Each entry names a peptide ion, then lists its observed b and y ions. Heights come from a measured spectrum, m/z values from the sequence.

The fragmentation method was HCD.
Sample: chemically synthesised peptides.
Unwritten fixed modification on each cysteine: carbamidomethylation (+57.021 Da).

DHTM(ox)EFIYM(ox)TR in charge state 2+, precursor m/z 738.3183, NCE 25
253.0931	999	b2
354.1408	154	b3
586.2654	230	y4
630.2188	77	b5
680.8049	307	y10²⁺
699.3494	77	y5
777.2872	77	b6
846.4178	154	y6
890.3713	154	b7
975.4604	154	y7
1122.4958	230	y8
1223.5435	461	y9

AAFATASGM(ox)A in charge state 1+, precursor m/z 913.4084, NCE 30
237.0903	571	y2
290.1499	999	b3
294.1118	476	y3
361.1870	666	b4
381.1439	761	y4
452.1810	602	y5
462.2347	698	b5
533.2719	333	b6
553.2286	587	y6
620.3038	174	b7
624.2657	206	y7
677.3253	190	b8
824.3607	206	b9

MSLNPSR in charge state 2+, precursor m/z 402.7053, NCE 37
175.1190	589	y1
219.0798	210	b2
262.1510	80	y2
332.1638	10	b3
359.2037	909	y3
473.2467	619	y4
586.3307	589	y5
673.3628	999	y6

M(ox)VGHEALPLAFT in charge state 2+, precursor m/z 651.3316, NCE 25
120.0655	130	y1
267.1339	549	y2
426.2076	460	b8²⁺
441.1915	110	b4
482.7497	430	b9²⁺
518.2682	779	b10²⁺
548.3079	270	y5
577.8138	50	y11²⁺
591.8024	220	b11²⁺
641.2712	70	b6
754.3552	739	b7
861.4716	320	y8
964.4921	320	b9
1035.5292	999	b10

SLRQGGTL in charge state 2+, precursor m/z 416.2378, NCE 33
132.1019	789	y1
201.1234	170	b2
233.1496	260	y2
350.6905	40	b7²⁺
357.2245	370	b3
485.2831	130	b4
542.3045	230	b5
599.3260	999	b6
631.3522	559	y6
700.3737	689	b7
744.4363	60	y7